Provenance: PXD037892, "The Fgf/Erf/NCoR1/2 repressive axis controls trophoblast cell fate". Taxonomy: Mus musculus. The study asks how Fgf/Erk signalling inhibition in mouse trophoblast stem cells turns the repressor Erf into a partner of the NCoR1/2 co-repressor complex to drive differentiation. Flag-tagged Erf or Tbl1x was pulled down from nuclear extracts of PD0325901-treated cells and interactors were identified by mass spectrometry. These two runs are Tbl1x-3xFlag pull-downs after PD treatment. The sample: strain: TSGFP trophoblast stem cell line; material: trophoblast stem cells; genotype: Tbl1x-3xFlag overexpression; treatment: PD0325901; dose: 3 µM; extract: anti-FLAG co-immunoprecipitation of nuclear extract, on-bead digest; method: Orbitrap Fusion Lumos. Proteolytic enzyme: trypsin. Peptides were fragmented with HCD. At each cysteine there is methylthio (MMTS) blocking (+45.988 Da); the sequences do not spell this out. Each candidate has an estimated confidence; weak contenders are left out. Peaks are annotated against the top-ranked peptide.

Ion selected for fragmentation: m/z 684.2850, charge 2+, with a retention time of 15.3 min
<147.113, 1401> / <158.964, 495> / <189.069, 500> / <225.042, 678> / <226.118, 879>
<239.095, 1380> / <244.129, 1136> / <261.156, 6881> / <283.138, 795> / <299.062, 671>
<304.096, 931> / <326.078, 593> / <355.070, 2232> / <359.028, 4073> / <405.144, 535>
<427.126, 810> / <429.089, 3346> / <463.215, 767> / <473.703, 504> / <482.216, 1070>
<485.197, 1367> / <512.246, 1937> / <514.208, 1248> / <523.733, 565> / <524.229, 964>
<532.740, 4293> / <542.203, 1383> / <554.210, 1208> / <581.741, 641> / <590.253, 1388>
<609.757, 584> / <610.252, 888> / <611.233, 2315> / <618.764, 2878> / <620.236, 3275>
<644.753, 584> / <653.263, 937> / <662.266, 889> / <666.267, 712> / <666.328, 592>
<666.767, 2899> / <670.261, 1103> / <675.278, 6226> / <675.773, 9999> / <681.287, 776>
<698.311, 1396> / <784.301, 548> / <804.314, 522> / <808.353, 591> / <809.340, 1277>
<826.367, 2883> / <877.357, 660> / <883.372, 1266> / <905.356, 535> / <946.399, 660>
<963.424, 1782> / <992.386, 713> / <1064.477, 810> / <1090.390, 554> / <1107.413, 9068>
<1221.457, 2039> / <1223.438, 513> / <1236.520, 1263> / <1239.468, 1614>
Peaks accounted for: 147.113 is y1 | 261.156 is y2 | 485.197 is y4 | 698.311 is y6 | 826.367 is y7 | 963.424 is y8 | 482.216 is y8++ | 1064.477 is y9 | 532.740 is y9++ | 590.253 is y10++ | 1236.520 is y11 | 618.764 is y11++ | 189.069 is b2 | 304.096 is b3 | 405.144 is b4 | 542.203 is b5 | 670.261 is b6 | 784.301 is b7 | 883.372 is b8 | 1107.413 is b10 | 554.210 is b10++ | 1221.457 is b11 | 611.233 is b11++ | 244.129 is y2-NH3 | 681.287 is y6-NH3 | 808.353 is y7-H2O | 809.340 is y7-NH3 | 946.399 is y8-NH3 | 473.703 is y8-NH3++ | 523.733 is y9-H2O++ | 524.229 is y9-NH3++ | 581.741 is y10-NH3++ | 609.757 is y11-H2O++ | 610.252 is y11-NH3++ | 1090.390 is b10-NH3 | 514.208 is a5 | 675.278 is precursor-H2O++ | 675.773 is precursor-NH3++
Putative peptide: MGDTHQNVSDNK with a sodium ion in place of a proton (+21.982 Da) (unlocalised)
Estimated confidence: 90%